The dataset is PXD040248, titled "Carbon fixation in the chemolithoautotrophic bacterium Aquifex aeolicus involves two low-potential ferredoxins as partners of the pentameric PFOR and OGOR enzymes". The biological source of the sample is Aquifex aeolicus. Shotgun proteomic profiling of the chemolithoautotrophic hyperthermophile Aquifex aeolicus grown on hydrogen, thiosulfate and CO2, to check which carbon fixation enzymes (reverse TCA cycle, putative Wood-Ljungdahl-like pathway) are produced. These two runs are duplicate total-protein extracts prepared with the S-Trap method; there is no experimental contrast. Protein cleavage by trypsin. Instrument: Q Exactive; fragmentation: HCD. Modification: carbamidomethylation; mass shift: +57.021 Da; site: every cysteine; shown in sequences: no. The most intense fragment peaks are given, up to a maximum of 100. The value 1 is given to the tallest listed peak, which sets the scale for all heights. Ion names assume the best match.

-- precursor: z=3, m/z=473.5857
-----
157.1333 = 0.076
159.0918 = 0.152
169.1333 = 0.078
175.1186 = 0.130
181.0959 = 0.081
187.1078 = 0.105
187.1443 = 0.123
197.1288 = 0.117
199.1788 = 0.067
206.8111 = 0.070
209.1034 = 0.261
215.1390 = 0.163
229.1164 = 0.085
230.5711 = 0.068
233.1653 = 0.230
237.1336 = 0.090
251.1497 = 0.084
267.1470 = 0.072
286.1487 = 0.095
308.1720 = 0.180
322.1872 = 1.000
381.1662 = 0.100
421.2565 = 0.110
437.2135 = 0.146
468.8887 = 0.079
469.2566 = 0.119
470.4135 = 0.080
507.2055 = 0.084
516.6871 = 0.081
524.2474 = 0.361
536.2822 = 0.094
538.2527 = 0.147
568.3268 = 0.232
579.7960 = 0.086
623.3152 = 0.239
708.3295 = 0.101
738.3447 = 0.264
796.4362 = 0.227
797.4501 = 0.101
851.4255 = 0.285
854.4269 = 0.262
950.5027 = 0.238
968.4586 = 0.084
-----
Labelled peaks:
y1: 175.1186
y2: 322.1872
y3: 437.2135
y4: 524.2474
y5: 623.3152
y6: 738.3447
y7: 851.4255
y8: 950.5027
y10^2+: 579.7960
b4: 469.2566
b5: 568.3268
b7: 796.4362
a2: 233.1653
VS internal: 187.1078
AH internal: 209.1034
ID internal: 229.1164
HV internal: 237.1336
AHV internal: 308.1720
LAHV internal: 421.2565
Rank 1: FLAHVIDVSDFR
Conf.: very high, 99%
Not ruled out: none found
Calculated monoisotopic mass: 1417.7354 Da; Precursor error: -0.1 ppm; Share of listed intensity explained: 64%; Backbone bonds with an ion: 9 of 11; Observed mass: 1417.735 Da